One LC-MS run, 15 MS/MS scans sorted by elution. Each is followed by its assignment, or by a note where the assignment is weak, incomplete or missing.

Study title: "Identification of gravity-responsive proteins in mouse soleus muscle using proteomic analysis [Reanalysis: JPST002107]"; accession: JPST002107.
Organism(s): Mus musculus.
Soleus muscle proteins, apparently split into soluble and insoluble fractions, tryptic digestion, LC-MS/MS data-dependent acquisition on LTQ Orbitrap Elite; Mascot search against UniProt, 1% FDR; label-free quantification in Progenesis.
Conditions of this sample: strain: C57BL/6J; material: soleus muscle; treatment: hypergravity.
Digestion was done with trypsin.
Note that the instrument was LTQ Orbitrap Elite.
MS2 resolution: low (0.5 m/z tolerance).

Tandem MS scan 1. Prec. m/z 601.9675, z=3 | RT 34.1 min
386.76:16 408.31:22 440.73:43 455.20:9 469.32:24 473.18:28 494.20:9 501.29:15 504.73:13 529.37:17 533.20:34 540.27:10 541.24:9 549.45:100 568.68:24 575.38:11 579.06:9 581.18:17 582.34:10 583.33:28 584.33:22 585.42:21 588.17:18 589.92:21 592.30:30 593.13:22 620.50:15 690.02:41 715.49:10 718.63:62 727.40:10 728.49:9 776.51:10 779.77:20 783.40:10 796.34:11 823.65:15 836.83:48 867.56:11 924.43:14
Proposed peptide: TGPP[Oxidation]GP[Oxidation]SGIAGPP[Oxidation]GPP[Oxidation]GAAGK (confidence 0.25); else TGPP[Oxidation]GP[Oxidation]SGIAGPPGP[Oxidation]P[Oxidation]GAAGK (confidence 0.05)
Peak assignments under the best match:
718.63  y17++
440.73  y10++
690.02  y16++
469.32  y11++
589.92  y14++
823.65  y19++
924.43  b11
504.73  y12++
796.34  b9
867.56  b10
783.40  y9

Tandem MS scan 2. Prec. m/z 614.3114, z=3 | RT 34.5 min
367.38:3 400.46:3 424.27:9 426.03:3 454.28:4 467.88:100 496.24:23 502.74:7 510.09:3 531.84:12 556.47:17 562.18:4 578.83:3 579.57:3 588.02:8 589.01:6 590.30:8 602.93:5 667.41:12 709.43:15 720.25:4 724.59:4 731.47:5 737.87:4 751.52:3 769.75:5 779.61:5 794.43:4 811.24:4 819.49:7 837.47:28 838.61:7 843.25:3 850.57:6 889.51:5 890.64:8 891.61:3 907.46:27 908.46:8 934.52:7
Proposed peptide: VGPP[Oxidation]GPSGNAGPP[Oxidation]GPP[Oxidation]GPVGK (confidence 0.65)
Peak assignments:
467.88  y10++
837.47  y9
907.46  b11
496.24  y11++
709.43  y16++
667.41  y7
531.84  y12++
424.27  b5
908.46  b11 iso1
590.30  b7-H2O
502.74  b12++
838.61  y9 iso1
934.52  y10
850.57  b10
737.87  y17++
794.43  y18++
454.28  b11++

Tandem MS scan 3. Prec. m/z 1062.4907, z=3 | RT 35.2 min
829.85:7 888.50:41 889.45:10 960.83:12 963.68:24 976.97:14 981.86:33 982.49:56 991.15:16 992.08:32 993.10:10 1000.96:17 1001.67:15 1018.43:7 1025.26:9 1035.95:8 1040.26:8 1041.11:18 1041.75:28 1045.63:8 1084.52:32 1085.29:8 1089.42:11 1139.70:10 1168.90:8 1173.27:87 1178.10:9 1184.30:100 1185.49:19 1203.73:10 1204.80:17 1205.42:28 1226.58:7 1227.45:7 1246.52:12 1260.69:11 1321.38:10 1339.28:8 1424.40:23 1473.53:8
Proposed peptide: GGAGPP[Oxidation]GPEGGKGPAGPP[Oxidation]GPP[Oxidation]GASGSP[Oxidation]GLQGM[Oxidation]P[Oxidation]GER (confidence 0.35)
Peak assignments:
981.86  y32+++
992.08  y21++
963.68  y20++
976.97  b24++
1260.69  b16
1089.42  y10
1203.73  b15
1168.90  y25++
1040.26  b26-H2O++
829.85  y17++

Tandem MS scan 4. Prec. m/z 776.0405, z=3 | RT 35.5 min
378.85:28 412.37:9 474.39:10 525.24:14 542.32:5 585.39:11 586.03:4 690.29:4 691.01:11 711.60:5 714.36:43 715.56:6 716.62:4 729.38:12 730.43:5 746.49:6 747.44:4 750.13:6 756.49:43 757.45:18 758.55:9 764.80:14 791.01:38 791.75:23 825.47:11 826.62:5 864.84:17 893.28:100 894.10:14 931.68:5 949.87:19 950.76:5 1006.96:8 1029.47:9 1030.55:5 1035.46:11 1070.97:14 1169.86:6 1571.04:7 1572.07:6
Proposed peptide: GEAGNIGFP[Oxidation]GP[Oxidation]KGPSGDPGKP[Oxidation]GER (confidence 0.25); else GEAGNIGFP[Oxidation]GP[Oxidation]KGPSGDP[Oxidation]GKPGER (confidence 0.10)
Peak assignments under the best match:
893.28  y18++
756.49  y7
714.36  y22+++
791.01  y16++
378.85  y7++
949.87  y19++
757.45  y7 iso1
864.84  y17++
525.24  b6-NH3
1070.97  y22++
729.38  b8-NH3
691.01  b15-H2O++
1035.46  y21++
585.39  y12++ or y5-NH3
825.47  b18-H2O++
474.39  y4
412.37  b5-NH3
1029.47  b11
1006.96  y20++
1571.04  b17
1572.07  b17 iso1
1169.86  y12
746.49  b8
1030.55  b11 iso1
730.43  b8-NH3 iso1
542.32  b6

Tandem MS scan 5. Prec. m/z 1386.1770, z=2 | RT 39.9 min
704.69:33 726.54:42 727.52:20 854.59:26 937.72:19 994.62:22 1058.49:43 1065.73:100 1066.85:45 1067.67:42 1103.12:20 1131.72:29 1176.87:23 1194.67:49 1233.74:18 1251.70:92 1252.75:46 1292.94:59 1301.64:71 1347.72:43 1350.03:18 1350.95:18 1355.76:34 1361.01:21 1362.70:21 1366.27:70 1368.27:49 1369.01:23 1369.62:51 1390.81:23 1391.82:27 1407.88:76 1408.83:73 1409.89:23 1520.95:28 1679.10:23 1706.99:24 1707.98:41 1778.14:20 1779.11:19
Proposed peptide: GIP[Oxidation]GAVGAP[Oxidation]GPAGASGDRGEAGAAGPSGPAGPR (confidence 0.35)
Peak assignments:
1065.73  y13
1251.70  y15
1407.88  y16
1408.83  y16 iso1
1194.67  y14
1252.75  y15 iso1
1066.85  y13 iso1
704.69  y16++
1520.95  b18
1706.99  b20
1390.81  y16-NH3
994.62  y12
1778.14  b21
1779.11  b21 iso1
937.72  y11
1233.74  y15-H2O

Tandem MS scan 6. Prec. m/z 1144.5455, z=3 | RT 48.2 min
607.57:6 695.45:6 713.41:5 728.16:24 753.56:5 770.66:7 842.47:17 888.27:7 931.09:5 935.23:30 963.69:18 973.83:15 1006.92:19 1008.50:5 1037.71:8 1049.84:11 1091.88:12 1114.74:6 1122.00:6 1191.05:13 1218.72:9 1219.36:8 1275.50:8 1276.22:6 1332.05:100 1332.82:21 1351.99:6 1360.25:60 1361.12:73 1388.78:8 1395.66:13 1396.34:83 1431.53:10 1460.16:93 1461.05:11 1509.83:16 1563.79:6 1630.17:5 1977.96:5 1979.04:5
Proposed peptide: unknown

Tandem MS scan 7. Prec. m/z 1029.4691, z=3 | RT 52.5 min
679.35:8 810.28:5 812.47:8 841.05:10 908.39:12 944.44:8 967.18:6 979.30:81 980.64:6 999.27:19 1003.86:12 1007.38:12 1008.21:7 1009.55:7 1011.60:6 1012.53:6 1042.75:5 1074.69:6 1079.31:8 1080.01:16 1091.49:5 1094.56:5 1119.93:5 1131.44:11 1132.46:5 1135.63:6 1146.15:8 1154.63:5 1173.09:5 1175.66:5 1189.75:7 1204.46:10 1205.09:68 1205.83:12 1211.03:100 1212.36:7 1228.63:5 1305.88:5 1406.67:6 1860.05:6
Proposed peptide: GLP[Oxidation]GPP[Oxidation]GAP[Oxidation]GPQGFQGPP[Oxidation]GEPGEP[Oxidation]GGSGPM[Oxidation]GPR (confidence 0.10); else GLP[Oxidation]GPP[Oxidation]GAP[Oxidation]GPQGFQGP[Oxidation]PGEP[Oxidation]GEP[Oxidation]GGSGPMGPR (confidence 0.10); else GLP[Oxidation]GPP[Oxidation]GAP[Oxidation]GPQGFQGPPGEP[Oxidation]GEP[Oxidation]GGSGPM[Oxidation]GPR (confidence 0.05)
Peak assignments under the best match:
979.30  b21++
1007.38  y21++ or b22++
1131.44  b13
1204.46  y25++
841.05  y18++
944.44  y10
812.47  y17++
679.35  b8
1860.05  b20
1074.69  b12
1406.67  b15
1132.46  b13 iso1

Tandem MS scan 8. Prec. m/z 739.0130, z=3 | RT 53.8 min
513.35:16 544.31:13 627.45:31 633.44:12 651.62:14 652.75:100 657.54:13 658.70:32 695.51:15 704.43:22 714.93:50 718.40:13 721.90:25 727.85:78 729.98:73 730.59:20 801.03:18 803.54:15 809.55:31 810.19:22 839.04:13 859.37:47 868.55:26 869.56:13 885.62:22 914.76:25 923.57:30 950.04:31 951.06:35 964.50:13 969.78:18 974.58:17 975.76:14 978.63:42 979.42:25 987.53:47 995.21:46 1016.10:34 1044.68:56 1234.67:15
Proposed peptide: K[Carbamidomethyl]MEGDLNEMEIQLNHSNR (confidence 0.05); else KME[Carbamidomethyl]GDLNEMEIQLNHSNR (confidence 0.05); else KMEGDLNE[Carbamidomethyl]MEIQLNHSNR (confidence 0.05); else [Carbamidomethyl]-KMEGDLNEMEIQLNHSNR (confidence 0.05)
Peak assignments under the best match:
950.04  y16++
627.45  y5
868.55  y7
885.62  y15++
974.58  b8
513.35  y4
1234.67  b10
544.31  b9-H2O++
869.56  y7 iso1

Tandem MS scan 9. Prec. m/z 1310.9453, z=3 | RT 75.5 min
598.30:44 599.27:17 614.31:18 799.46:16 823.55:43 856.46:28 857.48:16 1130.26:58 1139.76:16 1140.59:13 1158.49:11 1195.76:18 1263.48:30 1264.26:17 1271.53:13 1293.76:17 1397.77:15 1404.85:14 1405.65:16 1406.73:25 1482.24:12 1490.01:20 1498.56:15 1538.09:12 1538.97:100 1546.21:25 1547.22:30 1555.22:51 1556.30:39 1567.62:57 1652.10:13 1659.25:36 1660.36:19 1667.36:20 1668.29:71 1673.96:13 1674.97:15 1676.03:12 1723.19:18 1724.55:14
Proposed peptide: GRTGDSGPAGPPGPPGPPGPPGPPSGGYDFS[Phospho]FLPQPPQEK (confidence 0.60); else GRTGDSGPAGPPGPPGPPGPPGPPS[Phospho]GGYDFSFLPQPPQEK (confidence 0.15); else GRTGDSGPAGPPGPPGPPGPPGPPSGGY[Phospho]DFSFLPQPPQEK (confidence 0.05)
Peak assignments under the best match:
598.30  y5
823.55  y7
856.46  b10
1490.01  y29++
614.31  b7-NH3
1723.19  y35++
599.27  y5 iso1
857.48  b10 iso1
799.46  b9
1397.77  y11
1498.56  b32++
1673.96  y35-H3PO4++
1538.09  y30++

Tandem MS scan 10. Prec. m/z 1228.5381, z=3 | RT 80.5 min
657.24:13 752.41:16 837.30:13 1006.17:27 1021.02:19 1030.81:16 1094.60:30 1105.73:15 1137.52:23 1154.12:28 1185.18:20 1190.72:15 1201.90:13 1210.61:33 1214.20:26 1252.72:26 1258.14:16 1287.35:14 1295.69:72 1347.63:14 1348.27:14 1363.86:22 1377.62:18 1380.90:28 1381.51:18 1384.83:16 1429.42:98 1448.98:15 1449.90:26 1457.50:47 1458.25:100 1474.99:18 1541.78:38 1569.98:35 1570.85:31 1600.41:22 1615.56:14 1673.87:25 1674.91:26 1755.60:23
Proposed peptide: GSQGSQGPAGPP[Oxidation]GP[Oxidation]P[Oxidation]GPP[Oxidation]GPP[Oxidation]GVSGGGYDFGFEGDFYR (confidence 0.25)
Peak assignments:
1429.42  y28++
1295.69  y25++
1457.50  y29++
1541.78  y31++
1569.98  y32++ or b18-H2O
1094.60  b13
1380.90  y27++
1154.12  y22++
1006.17  b23++
1252.72  y10
1449.90  b32++
1673.87  y15 or b36++
1137.52  y9
1755.60  b37++
1600.41  b35++
1377.62  b16
1474.99  b17
752.41  b9-H2O
1105.73  y21++
1190.72  b14-NH3
1347.63  b30++
657.24  y5

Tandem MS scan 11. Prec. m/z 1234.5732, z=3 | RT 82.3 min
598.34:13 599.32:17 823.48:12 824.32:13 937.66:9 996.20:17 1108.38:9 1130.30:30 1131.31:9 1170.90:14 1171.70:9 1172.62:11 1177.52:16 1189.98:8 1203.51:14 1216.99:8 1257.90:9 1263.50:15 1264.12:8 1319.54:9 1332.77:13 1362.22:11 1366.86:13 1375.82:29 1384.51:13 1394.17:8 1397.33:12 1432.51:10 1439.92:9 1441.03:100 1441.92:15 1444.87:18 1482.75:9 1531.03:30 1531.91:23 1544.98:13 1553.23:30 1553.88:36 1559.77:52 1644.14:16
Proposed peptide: TGDSGP[Oxidation]AGPP[Oxidation]GPPGPP[Oxidation]GPP[Oxidation]GPPSGGYDFSFLPQPPQEK (confidence 0.10); else TGDSGP[Oxidation]AGPPGPP[Oxidation]GPP[Oxidation]GPP[Oxidation]GPPSGGYDFSFLPQPPQEK (confidence 0.10); else TGDSGPAGP[Oxidation]P[Oxidation]GPPGPP[Oxidation]GPP[Oxidation]GPPSGGYDFSFLPQPPQEK (confidence 0.10); else TGDSGPAGP[Oxidation]PGPP[Oxidation]GPP[Oxidation]GPP[Oxidation]GPPSGGYDFSFLPQPPQEK (confidence 0.10)
Peak assignments under the best match:
996.20  y18++
1177.52  b14
1263.50  y24++
598.34  y5
823.48  y7

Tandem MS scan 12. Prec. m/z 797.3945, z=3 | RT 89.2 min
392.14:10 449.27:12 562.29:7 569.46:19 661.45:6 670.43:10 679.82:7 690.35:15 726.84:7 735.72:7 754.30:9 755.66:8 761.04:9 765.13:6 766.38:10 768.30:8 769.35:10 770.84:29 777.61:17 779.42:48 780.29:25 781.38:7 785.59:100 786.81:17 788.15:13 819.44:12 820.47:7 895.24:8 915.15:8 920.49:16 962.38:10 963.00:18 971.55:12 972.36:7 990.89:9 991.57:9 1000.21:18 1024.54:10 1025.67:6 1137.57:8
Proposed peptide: ENK[Carbamidomethyl]NLQEEISDLTEQLGSTGK (confidence 0.15); else [Carbamidomethyl]-ENKNLQEEISDLTEQLGSTGK (confidence 0.15); else E[Carbamidomethyl]NKNLQEEISDLTEQLGSTGK (confidence 0.05)
Peak assignments under the best match:
1000.21  b17++
777.61  b13-H2O++
920.49  y9
690.35  y7
449.27  y5
971.55  b16++
819.44  y8
1024.54  b8-H2O
766.38  b6-H2O
392.14  y4
670.43  b11-H2O++
915.15  b15++
1137.57  b9-H2O
820.47  y8 iso1
735.72  b12++
562.29  y6
726.84  b12-H2O++
1025.67  b8-H2O iso1

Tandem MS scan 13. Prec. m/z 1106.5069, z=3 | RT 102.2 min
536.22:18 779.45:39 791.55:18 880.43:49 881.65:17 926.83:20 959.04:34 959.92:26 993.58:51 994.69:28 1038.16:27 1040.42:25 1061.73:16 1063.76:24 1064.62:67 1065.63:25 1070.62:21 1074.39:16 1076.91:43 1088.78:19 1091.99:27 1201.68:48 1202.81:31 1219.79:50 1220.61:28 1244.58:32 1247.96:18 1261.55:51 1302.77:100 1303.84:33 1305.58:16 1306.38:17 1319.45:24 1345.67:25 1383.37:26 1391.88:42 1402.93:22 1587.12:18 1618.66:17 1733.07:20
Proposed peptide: unknown

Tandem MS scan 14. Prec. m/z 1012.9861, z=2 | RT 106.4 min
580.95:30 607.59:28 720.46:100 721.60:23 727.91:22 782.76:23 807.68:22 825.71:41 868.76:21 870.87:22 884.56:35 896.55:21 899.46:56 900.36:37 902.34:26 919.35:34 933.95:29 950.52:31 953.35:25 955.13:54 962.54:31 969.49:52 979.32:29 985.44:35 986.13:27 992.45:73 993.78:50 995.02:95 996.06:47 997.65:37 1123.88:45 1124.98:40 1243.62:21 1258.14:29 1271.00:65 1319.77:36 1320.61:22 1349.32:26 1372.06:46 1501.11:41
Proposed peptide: MMDFETFLPMLQH[Carbamidomethyl]ISK (confidence 0.25); else MMDFETFLPM[Carbamidomethyl]LQHISK (confidence 0.10)
Peak assignments under the best match:
1271.00  y10
1372.06  y11
1123.88  y9
1501.11  y12
1124.98  y9 iso1
997.65  b8-H2O
884.56  b7-H2O
902.34  b7
782.76  y6
1243.62  b10
896.55  b14++ or y7-NH3

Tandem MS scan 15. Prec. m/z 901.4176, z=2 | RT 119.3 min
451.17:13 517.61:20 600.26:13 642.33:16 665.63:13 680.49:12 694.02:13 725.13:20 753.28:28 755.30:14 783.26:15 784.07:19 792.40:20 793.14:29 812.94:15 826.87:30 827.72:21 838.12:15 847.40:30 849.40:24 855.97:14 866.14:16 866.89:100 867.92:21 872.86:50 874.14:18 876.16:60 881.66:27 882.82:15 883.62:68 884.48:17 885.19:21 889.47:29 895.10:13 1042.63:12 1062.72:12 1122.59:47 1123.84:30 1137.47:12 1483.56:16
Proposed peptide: unassigned